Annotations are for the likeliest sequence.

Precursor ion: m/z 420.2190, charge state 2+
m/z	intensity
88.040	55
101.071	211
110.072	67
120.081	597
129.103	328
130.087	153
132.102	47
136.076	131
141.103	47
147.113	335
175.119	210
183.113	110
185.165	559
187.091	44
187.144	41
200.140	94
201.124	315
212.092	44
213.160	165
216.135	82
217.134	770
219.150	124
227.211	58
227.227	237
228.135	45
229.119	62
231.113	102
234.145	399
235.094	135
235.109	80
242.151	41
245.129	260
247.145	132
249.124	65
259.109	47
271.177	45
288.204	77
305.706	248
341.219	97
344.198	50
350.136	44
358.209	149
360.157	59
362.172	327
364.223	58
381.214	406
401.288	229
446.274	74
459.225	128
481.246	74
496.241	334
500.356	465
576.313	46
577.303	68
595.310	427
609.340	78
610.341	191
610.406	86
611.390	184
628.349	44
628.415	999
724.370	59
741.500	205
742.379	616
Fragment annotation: y1 +K (147.113); y2 +S (234.145); y3 +F (381.214); y4 +D (496.241); y5 +V (595.310); y6 +F (742.379); b2 +PF (245.129); b3 +V (344.198); b4 +D (459.225); y1-H2O (129.103); y1-NH3 (130.087); y2-H2O (216.135); y5-H2O (577.303); y6-H2O (724.370); a2 (217.134); DFS internal (350.136); FVD internal (362.172); imm. D (88.040); imm. F (120.081)
Peptide call: PFVDFSK
Confidence in the match: near certain, 99%
Modifications: none; Molecular formula: C41H58N8O11; Taxon: Danio rerio; Stretches of unproven order: none

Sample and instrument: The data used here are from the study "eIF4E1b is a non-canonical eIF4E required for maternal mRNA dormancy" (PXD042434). Sample: Danio rerio. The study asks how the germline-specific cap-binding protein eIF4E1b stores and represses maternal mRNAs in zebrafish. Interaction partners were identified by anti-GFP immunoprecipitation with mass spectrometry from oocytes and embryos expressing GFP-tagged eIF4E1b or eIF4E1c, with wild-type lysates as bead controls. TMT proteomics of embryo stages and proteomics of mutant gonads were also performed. Anti-GFP agarose immunoprecipitation from oocyte or embryo lysates, on-bead tryptic digestion; nanoLC (PepMap C18, 120 min gradient) on Orbitrap Exploris 480 or Orbitrap Eclipse with FAIMS, data-dependent acquisition. The digesting enzyme was trypsin. The fragmentation method was HCD.